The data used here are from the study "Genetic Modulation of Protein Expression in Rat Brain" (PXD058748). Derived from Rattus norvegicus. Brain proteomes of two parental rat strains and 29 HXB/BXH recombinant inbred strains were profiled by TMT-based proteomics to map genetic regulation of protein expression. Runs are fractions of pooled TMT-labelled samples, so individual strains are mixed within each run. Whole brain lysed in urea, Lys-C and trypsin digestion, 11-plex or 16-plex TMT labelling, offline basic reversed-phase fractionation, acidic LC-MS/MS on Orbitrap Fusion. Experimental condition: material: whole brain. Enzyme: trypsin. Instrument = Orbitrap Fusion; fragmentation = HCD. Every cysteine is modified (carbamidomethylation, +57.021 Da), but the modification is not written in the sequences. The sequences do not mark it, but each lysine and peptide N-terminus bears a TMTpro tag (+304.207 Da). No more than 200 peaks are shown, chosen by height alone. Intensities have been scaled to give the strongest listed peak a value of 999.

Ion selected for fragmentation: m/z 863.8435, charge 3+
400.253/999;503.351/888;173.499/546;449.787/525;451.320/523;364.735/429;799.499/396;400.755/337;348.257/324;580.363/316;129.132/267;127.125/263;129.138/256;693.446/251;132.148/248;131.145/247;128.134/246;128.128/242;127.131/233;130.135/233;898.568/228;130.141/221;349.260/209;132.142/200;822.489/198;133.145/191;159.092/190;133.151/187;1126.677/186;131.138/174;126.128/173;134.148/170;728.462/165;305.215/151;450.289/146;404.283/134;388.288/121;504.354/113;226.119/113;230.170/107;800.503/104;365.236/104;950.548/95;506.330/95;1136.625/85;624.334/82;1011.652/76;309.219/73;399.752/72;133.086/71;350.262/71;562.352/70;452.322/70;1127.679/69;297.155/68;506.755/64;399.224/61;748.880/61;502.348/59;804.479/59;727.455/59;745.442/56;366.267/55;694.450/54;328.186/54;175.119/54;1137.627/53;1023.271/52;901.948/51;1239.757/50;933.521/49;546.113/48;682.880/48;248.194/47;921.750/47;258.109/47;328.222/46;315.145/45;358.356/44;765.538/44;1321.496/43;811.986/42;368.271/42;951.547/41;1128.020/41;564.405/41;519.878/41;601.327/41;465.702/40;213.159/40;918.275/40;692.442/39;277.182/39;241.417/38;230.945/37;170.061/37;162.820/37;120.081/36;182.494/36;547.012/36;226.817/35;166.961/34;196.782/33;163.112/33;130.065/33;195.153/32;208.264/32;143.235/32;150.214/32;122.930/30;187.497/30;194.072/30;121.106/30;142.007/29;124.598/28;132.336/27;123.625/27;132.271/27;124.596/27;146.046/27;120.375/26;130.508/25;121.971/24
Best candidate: VVPQAVLDLLTWQELEK - 99%
Mods: only the fixed ones
Calculated mass: 2588.5075 Da
Precursor mass error: +0.5 ppm
Matched intensity: 56%
Neutral mass: 2588.509 Da
Fragment ions:
126.128 reporter
127.125 reporter
127.131 reporter
128.128 reporter
128.134 reporter
129.132 reporter
129.138 reporter
130.135 reporter
130.141 reporter
131.138 reporter
131.145 reporter
132.142 reporter
132.148 reporter
133.145 reporter
133.151 reporter
134.148 reporter
159.092 imm(W)
297.155 int PQA
305.215 whole tag
328.186 int VLD
328.222 int LLT
399.224 int AVLD
404.283 b1+
451.320 y1+
452.322 y1+ M+1
503.351 b2+
504.354 b2+ M+1
562.352 y2-H2O+
580.363 y2+
624.334 int PQAVLD
693.446 y3+
694.450 y3+ M+1
728.462 b4+
799.499 b5+
800.503 b5+ M+1
804.479 y4-H2O+
822.489 y4+
898.568 b6+
933.521 y5-NH3+
950.548 y5+
951.547 y5+ M+1
1011.652 b7+
1126.677 b8+
1127.679 b8+ M+1
1136.625 y6+
1137.627 y6+ M+1
1239.757 b9+